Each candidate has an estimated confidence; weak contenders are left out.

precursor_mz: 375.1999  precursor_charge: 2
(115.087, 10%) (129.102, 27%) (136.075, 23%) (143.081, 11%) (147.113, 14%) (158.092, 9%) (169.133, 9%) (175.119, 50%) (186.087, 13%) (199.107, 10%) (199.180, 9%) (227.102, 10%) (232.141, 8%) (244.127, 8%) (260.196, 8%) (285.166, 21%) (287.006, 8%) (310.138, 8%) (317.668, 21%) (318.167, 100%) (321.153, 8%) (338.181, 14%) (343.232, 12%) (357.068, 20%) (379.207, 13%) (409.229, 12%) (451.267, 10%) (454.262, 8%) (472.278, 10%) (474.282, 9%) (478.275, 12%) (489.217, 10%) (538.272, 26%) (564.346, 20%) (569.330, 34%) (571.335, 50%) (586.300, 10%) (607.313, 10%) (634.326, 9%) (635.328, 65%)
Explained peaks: 115.087: a2, 143.081: b2, 158.092: y1-17, 175.119: y1, 232.141: y2, 244.127: a3, 379.207: y3, 478.275: y4, 607.313: y5
Proposed sequence: AAEVFGR, probability 0.98
Modifications: none | Elemental formula: C33H52N10O10 | Calculated mass: 748.3868 Da | Matched intensity: 18% | Cleavages seen: 5 of 6 | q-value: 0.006 | Neutral mass: 748.385 Da | Order taken from the database: none

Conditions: For digestion, trypsin was used. The fragmentation method was HCD, and the measurements were made on Q Exactive.